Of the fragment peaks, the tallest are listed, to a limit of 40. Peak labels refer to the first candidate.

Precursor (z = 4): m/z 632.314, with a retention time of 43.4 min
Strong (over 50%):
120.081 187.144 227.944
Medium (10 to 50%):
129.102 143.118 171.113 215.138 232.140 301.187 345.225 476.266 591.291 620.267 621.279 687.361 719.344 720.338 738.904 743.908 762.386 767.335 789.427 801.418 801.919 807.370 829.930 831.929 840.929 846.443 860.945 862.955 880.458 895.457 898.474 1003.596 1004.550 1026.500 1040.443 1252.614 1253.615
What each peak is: 232.14 y2 +GR; 345.23 y3 +L; 476.27 y4 +M; 591.29 y5 +D; 720.34 y6 +E; 807.37 y7 +S; 687.36 y12++; 743.91 y13++ +I; 801.42 y14++ +D; 829.93 y15++ +G; 880.46 y16++ +T; 620.27 b5; 767.34 b6 +F; 1040.44 b9 +TGD; 762.39 b13++; 895.46 b16-NH3++; 143.12 LG-CO internal; 171.11 LG internal; 120.08 imm. F; 801.92 y14++ isotope
Suggested sequence: KTSC[Propionamide]EFTGDILRTPVSEDMLGR - 65% or other - 35%
Precursor neutral mass: 2525.227 Da

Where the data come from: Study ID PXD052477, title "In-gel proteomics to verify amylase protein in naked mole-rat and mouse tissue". The study covers Mus musculus and Heterocephalus glaber. The proteins were cleaved with trypsin. How were the spectra acquired? On Orbitrap Exploris 480, using HCD.